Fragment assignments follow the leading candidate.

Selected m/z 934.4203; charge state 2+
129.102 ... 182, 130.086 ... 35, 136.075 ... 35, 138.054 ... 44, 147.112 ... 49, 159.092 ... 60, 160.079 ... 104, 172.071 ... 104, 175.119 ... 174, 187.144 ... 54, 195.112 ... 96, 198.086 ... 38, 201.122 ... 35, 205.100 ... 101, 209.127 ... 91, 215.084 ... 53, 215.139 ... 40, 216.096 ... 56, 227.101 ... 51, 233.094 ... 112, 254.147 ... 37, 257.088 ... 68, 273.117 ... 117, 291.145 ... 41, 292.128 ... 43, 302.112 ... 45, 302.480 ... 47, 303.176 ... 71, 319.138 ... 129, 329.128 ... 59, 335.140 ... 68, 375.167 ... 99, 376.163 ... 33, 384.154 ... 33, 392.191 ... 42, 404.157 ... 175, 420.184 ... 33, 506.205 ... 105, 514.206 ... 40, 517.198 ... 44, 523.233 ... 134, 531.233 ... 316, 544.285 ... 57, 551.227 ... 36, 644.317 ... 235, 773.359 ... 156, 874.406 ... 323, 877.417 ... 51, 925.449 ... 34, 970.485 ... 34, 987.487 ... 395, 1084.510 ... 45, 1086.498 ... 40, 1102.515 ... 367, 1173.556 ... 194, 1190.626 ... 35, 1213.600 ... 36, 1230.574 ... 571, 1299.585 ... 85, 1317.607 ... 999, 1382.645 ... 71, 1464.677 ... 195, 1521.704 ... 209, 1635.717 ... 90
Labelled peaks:
172.071: int. NG
175.119: y1+
187.144: int. LT-CO
198.086: int. TN-H2O
205.100: a2+
215.084: b2-H2O+
215.139: int. LT
216.096: int. TN
233.094: b2+
273.117: int. TNG
292.128: int. GFS
303.176: y2+
319.138: int. NGF
329.128: b3-H2O+
376.163: a4+
404.157: b4+
420.184: int. TNGF
514.206: y3-NH3+
523.233: a5+
531.233: y3+
551.227: b5+
644.317: y4+
773.359: y5+
874.406: y6+
987.487: y7+
1084.510: y8-H2O+
1102.515: y8+
1173.556: y9+
1230.574: y10+
1299.585: y11-H2O+
1317.607: y11+
1464.677: y12+
1521.704: y13+
Candidates:
- MTNGFSGADLTEIC[Nethylmaleimide]QR: very strong, 99%
Modified residues: N-ethylmaleimide on C14
Formula: C77H122N22O28S2
Theoretical neutral mass: 1866.8240 Da
Precursor error: +1.1 ppm
Share of listed intensity explained: 75%
Bonds covered: 14 of 15
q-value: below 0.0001
From protein: Transitional endoplasmic reticulum ATPase (Vcp, P46462)
Measured neutral mass: 1866.826 Da

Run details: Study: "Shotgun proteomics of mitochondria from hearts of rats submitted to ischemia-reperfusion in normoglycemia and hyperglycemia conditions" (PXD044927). In terms of species, the sample is from Rattus norvegicus. Study of how hyperglycemia affects heart sensitivity to ischemia-reperfusion. Isolated rat hearts were perfused ex vivo with normoglycemic or hyperglycemic Krebs-Henseleit buffer and submitted to ischemia-reperfusion, and cardiac mitochondria were analysed by label-free shotgun proteomics. Sample details: material: cardiac mitochondria; treatment: ex vivo ischemia-reperfusion; medium: hyperglycemic Krebs-Henseleit buffer. enzyme=trypsin. Data were collected on Q Exactive HF.